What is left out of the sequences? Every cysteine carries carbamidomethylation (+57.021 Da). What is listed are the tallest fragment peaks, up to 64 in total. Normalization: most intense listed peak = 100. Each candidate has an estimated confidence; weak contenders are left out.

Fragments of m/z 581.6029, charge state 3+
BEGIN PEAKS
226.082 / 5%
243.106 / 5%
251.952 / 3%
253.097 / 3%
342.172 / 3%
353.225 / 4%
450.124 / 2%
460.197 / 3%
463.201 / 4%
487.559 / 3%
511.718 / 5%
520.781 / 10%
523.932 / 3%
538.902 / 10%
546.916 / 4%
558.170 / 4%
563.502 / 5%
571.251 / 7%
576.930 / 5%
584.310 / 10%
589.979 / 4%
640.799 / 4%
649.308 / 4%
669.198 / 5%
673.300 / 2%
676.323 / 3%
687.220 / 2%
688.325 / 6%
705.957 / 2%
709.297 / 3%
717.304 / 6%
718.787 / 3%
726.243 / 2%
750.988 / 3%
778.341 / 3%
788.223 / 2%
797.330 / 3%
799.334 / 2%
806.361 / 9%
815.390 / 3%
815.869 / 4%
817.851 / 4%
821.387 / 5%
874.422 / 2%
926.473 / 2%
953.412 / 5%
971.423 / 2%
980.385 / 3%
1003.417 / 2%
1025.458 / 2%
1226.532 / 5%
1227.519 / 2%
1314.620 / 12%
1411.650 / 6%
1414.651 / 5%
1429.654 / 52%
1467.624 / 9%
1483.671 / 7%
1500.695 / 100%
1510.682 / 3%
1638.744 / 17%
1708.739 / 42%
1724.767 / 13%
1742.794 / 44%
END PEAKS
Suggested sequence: NQADNCPRVPNSDQK (confidence 0.90)
PTMs: only the fixed ones
Precursor mass error: +3.8 ppm
Bonds covered: 5 of 14
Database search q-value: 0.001
Source protein: Cartilage oligomeric matrix protein (COMP, P49747)
Protein positions: 382-396
Organism: Homo sapiens
Identified fragments:
BEGIN PEAKS
226.082 / 5% "b2-NH3"
243.106 / 5% "b2"
251.952 / 3% "unassigned"
253.097 / 3% "unassigned"
342.172 / 3% "unassigned"
353.225 / 4% "unassigned"
450.124 / 2% "unassigned"
460.197 / 3% "y4-NH3"
463.201 / 4% "unassigned"
487.559 / 3% "unassigned"
511.718 / 5% "unassigned"
520.781 / 10% "y9 2+"
523.932 / 3% "unassigned"
538.902 / 10% "unassigned"
546.916 / 4% "unassigned"
558.170 / 4% "unassigned"
563.502 / 5% "unassigned"
571.251 / 7% "unassigned"
576.930 / 5% "unassigned"
584.310 / 10% "unassigned"
589.979 / 4% "unassigned"
640.799 / 4% "unassigned"
649.308 / 4% "y11-NH3 2+"
669.198 / 5% "unassigned"
673.300 / 2% "unassigned"
676.323 / 3% "unassigned"
687.220 / 2% "unassigned"
688.325 / 6% "y6"
705.957 / 2% "unassigned"
709.297 / 3% "unassigned"
717.304 / 6% "unassigned"
718.787 / 3% "unassigned"
726.243 / 2% "unassigned"
750.988 / 3% "unassigned"
778.341 / 3% "unassigned"
788.223 / 2% "unassigned"
797.330 / 3% "unassigned"
799.334 / 2% "unassigned"
806.361 / 9% "y14-NH3 2+"
815.390 / 3% "unassigned"
815.869 / 4% "unassigned"
817.851 / 4% "unassigned"
821.387 / 5% "unassigned"
874.422 / 2% "unassigned"
926.473 / 2% "y8-NH3"
953.412 / 5% "unassigned"
971.423 / 2% "unassigned"
980.385 / 3% "unassigned"
1003.417 / 2% "unassigned"
1025.458 / 2% "unassigned"
1226.532 / 5% "unassigned"
1227.519 / 2% "unassigned"
1314.620 / 12% "y11"
1411.650 / 6% "y12-H2O"
1414.651 / 5% "unassigned"
1429.654 / 52% "y12"
1467.624 / 9% "unassigned"
1483.671 / 7% "y13-NH3"
1500.695 / 100% "y13"
1510.682 / 3% "unassigned"
1638.744 / 17% "unassigned"
1708.739 / 42% "unassigned"
1724.767 / 13% "unassigned"
1742.794 / 44% "p"
END PEAKS

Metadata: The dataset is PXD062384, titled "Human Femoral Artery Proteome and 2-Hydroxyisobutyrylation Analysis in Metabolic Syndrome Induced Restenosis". Organism: Homo sapiens. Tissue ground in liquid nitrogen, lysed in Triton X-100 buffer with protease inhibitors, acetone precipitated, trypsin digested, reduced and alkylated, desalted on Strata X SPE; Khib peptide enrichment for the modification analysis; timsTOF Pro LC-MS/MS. Protease used: trypsin. The instrument was timsTOF Pro. Peaks come from MaxQuant's processed lists, in which most multiply charged fragments are given as 1+.